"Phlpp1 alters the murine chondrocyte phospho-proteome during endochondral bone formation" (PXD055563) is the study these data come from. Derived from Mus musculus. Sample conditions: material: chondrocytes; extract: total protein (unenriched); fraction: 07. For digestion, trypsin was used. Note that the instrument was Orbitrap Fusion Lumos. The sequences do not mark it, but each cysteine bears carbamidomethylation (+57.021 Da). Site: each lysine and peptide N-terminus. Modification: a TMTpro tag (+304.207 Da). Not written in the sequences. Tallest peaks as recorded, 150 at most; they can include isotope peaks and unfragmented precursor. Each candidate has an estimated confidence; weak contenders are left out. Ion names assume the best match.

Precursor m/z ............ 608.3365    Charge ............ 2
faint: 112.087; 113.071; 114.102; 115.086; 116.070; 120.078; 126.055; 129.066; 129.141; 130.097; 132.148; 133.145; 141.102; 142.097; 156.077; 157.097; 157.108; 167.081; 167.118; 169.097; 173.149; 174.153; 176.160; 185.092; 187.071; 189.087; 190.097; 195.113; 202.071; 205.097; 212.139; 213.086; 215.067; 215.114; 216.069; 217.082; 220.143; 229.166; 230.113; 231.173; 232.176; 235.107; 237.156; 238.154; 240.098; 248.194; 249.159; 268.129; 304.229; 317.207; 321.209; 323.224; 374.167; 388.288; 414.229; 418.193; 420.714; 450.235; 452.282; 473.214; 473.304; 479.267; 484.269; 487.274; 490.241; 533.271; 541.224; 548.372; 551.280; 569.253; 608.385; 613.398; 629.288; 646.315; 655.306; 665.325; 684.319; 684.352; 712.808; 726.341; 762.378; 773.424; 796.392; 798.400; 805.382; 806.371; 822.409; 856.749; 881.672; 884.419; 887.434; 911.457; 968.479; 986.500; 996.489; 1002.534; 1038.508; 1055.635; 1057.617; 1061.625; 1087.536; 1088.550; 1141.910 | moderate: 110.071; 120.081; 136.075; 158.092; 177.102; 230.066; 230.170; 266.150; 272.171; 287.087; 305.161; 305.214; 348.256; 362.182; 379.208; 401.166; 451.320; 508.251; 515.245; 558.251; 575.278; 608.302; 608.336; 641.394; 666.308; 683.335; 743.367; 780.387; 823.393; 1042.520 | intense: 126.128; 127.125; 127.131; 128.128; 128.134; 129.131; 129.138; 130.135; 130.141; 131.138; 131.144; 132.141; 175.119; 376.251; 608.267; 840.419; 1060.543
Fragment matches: 175.119 y1 +R, 575.278 y5, 646.315 y6 +A, 743.367 y7 +P, 840.419 y8 +P, 420.714 y8 2+, 376.251 b1 +A, 473.304 b2 +P, 641.394 b4 +PA, 157.108 y1-H2O, 158.092 y1-NH3, 374.167 y3-NH3, 558.251 y5-NH3, 629.288 y6-NH3, 726.341 y7-NH3, 822.409 y8-H2O, 823.393 y8-NH3, 348.256 a1, 613.398 a4, 608.336 parent 2+, 266.150 int PPA, 401.166 int PSTD, 450.235 int PPAPS, 551.280 int PPAPST, 569.253 int PAPSTD, 112.087 imm R-NH3, 305.214 intact tag, 126.128 reporter, 127.125 reporter, 127.131 reporter, 128.128 reporter, 128.134 reporter, 129.131 reporter, 129.138 reporter, 129.141 reporter, 130.135 reporter, 130.141 reporter, 131.138 reporter, 131.144 reporter, 132.141 reporter, 132.148 reporter, 133.145 reporter
First choice: APPAPSTDR (high, 98%)
PTMs: only the fixed ones; Explained intensity: 67%; Backbone bonds with an ion: 5 of 8; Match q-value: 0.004; Residues the ladder does not order: P5-D8